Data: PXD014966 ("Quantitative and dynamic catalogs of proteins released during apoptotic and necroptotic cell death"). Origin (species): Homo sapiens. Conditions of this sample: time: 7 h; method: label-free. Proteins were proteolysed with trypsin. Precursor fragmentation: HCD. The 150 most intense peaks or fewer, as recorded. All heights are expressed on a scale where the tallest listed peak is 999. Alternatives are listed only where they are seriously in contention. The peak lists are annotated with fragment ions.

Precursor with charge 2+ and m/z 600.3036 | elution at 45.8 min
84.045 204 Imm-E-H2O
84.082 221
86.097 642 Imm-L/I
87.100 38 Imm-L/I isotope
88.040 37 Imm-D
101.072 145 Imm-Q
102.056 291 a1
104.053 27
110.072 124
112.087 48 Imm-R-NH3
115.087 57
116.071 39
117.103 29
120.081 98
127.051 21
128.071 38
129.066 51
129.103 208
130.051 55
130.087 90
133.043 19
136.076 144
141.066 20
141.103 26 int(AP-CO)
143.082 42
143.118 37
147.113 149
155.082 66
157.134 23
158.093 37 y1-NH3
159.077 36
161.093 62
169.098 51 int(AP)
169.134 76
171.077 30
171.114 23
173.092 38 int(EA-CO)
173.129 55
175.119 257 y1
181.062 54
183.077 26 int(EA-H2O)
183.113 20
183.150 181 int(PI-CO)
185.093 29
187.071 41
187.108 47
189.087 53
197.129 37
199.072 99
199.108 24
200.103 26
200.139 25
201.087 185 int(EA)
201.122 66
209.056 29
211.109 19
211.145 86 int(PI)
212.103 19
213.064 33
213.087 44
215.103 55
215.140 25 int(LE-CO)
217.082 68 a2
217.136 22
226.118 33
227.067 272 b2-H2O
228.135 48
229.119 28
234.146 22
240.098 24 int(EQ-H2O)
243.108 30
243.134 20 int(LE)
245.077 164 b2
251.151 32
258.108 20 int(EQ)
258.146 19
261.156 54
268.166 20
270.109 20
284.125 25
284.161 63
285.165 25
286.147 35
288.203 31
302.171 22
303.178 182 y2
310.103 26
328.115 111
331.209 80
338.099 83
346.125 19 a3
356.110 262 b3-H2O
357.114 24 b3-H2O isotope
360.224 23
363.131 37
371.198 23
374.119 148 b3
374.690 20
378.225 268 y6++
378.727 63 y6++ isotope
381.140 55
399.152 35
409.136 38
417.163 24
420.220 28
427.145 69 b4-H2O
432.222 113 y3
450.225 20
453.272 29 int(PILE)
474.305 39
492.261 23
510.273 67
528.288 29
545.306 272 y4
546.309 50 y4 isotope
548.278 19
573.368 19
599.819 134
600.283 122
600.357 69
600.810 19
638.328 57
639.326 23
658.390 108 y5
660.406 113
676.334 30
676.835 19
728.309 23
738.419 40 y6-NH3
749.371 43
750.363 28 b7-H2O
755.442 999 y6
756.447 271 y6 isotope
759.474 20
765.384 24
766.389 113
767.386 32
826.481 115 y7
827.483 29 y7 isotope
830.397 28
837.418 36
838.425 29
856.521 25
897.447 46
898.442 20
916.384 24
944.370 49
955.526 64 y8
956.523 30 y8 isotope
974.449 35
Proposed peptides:
1. EDEAPILEQR 90%
Molecular formula: C50H82N14O20; Monoisotopic mass: 1198.5830 Da; Share of listed intensity explained: 55%; Protein match: Zinc finger MYM-type protein 3 (ZMYM3, Q14202); Position in protein: 1277-1286; Neutral mass: 1198.593 Da; Residues whose order the peaks leave open: E1-D2